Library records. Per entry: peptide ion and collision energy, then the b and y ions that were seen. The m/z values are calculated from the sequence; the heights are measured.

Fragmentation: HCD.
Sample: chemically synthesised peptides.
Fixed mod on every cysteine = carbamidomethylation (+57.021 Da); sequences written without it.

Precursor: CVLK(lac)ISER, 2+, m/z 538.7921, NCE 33
175.119 22 [y1]
304.162 2 [y2]
352.701 1 [y5 2+]
373.190 1 [b3]
391.194 19 [y3]
409.243 4 [y6 2+]
504.278 33 [y4]
573.307 1 [b4]
704.394 41 [y5]
817.478 100 [y6]
916.546 5 [y7]

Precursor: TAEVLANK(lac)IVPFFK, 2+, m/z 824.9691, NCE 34
147.113 10 [y1]
173.092 34 [b2]
294.181 26 [y2]
302.135 47 [b3]
401.203 14 [b4]
441.250 7 [y3]
514.287 3 [b5]
538.302 100 [y4]
585.324 3 [b6]
637.371 16 [y5]
750.455 9 [y6]
899.483 5 [b8]
950.571 5 [y7]
1012.567 2 [b9]
1064.614 12 [y8]
1135.651 18 [y9]
1248.735 14 [y10]
1347.803 3 [y11]

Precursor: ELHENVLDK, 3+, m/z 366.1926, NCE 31
131.574 1 [y2 2+]
147.113 68 [y1]
188.116 6 [y3 2+]
190.600 1 [b3 2+]
237.650 5 [y4 2+]
243.134 2 [b2]
262.140 97 [y2]
294.671 1 [y5 2+]
361.677 1 [b6 2+]
375.224 100 [y3]
380.193 5 [b3]
427.722 7 [y7 2+]
474.292 10 [y4]
484.264 8 [y8 2+]
509.235 2 [b4]
588.335 1 [y5]
623.278 8 [b5]
717.378 2 [y6]
722.347 3 [b6]
835.431 1 [b7]
854.437 1 [y7]

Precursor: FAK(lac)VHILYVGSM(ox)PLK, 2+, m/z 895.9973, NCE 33
147.113 25 [y1]
260.197 9 [y2]
357.250 63 [y3]
419.229 100 [b3]
518.297 16 [b4]
522.797 7 [b8 2+]
637.352 10 [y11 2+]
648.339 16 [y6]
655.356 53 [b5]
747.407 9 [y7]
768.440 42 [b6]
786.945 9 [y13 2+]
881.524 27 [b7]
910.470 16 [y8]
1023.554 34 [y9]
1044.588 18 [b8]
1136.638 25 [y10]
1143.656 22 [b9]
1200.678 9 [b10]
1273.697 26 [y11]
1287.710 12 [b11]
1372.766 6 [y12]

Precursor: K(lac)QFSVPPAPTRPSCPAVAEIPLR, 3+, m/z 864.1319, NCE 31
175.119 45 [y1]
282.145 6 [b4 2+]
288.203 29 [y2]
329.182 100 [b2]
380.205 2 [b6 2+]
385.256 5 [y3]
476.250 47 [b3]
498.340 18 [y4]
563.282 15 [b4]
641.351 3 [b11 2+]
655.350 1 [y12 2+]
662.351 6 [b5]
689.878 3 [b12 2+]
698.420 3 [y6]
832.451 4 [y15 2+]
856.456 2 [b7]
867.970 2 [y16 2+]
868.525 16 [y8]
1152.096 9 [b21 2+]
1309.693 1 [y12]

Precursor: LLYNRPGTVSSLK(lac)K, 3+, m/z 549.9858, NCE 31
147.113 13 [y1]
227.175 16 [b2]
317.692 1 [y5 2+]
347.229 12 [y2]
367.226 1 [y6 2+]
390.239 1 [b3]
458.256 1 [b8 2+]
460.313 3 [y3]
494.787 1 [y9 2+]
504.282 1 [b4]
507.790 1 [b9 2+]
547.345 2 [y4]
551.306 1 [b10 2+]
572.838 3 [y10 2+]
594.822 1 [b11 2+]
629.859 11 [y11 2+]
634.377 5 [y5]
711.391 100 [y12 2+]
733.445 2 [y6]
751.422 1 [b13 2+]
767.933 29 [y13 2+]
814.457 1 [b7]
834.493 1 [y7]
891.515 1 [y8]
915.505 2 [b8]
988.567 5 [y9]
1014.573 1 [b9]
1101.605 1 [b10]
1144.668 1 [y10]
1188.637 2 [b11]
1258.711 1 [y11]

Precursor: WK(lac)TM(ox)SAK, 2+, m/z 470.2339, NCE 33
147.113 61 [y1]
218.150 16 [y2]
305.182 26 [y3]
387.203 18 [b2]
452.217 13 [y4]
488.250 10 [b3]
553.265 100 [y5]
753.381 65 [y6]